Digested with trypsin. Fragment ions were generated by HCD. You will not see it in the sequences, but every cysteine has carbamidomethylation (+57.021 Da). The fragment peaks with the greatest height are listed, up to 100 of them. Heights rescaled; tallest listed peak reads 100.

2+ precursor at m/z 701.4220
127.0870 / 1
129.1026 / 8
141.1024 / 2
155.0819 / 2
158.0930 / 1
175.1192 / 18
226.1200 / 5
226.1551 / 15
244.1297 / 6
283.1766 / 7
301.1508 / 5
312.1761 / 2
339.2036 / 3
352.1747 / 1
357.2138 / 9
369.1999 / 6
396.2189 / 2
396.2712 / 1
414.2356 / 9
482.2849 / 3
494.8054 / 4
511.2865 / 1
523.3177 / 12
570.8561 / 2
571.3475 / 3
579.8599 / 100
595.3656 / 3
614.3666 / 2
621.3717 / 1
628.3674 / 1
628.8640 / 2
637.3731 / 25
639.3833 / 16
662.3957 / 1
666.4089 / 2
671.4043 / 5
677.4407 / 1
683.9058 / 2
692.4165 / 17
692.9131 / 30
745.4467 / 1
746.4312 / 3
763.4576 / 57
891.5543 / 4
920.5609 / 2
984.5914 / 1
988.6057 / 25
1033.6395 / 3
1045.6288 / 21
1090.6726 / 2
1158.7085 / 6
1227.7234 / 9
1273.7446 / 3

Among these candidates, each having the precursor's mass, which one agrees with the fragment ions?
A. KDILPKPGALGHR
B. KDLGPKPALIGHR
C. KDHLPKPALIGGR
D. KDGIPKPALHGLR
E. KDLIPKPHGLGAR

The peptide is KDLGPKPALIGHR (B). Count the b and y ions that match: 17 for A, 26 for B, 8 for C, 20 for D and 11 for E.

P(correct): 0.99
Matched peaks:
  175.12 y1
  312.18 y2
  369.20 y3
  482.28 y4
  595.37 y5
  666.41 y6
  763.46 y7
  891.55 y8
  988.61 y9
  494.81 y9^2
  1045.63 y10
  523.32 y10^2
  1158.71 y11
  579.86 y11^2
  1273.74 y12
  637.37 y12^2
  244.13 b2
  357.21 b3
  414.24 b4
  511.29 b5
  639.38 b6
  920.56 b9
  1033.64 b10
  1090.67 b11
  1227.72 b12
  614.37 b12^2
  158.09 y1-NH3
  352.17 y3-NH3
  746.43 y7-NH3
  571.35 y11-NH3^2
  628.37 y12-H2O^2
  628.86 y12-NH3^2
  226.12 b2-H2O
  339.20 b3-H2O
  621.37 b6-H2O
  692.42 prec-H2O^2
  692.91 prec-NH3^2
  127.09 int. GP-CO
  155.08 int. GP
  226.16 int. PK
  283.18 int. GPK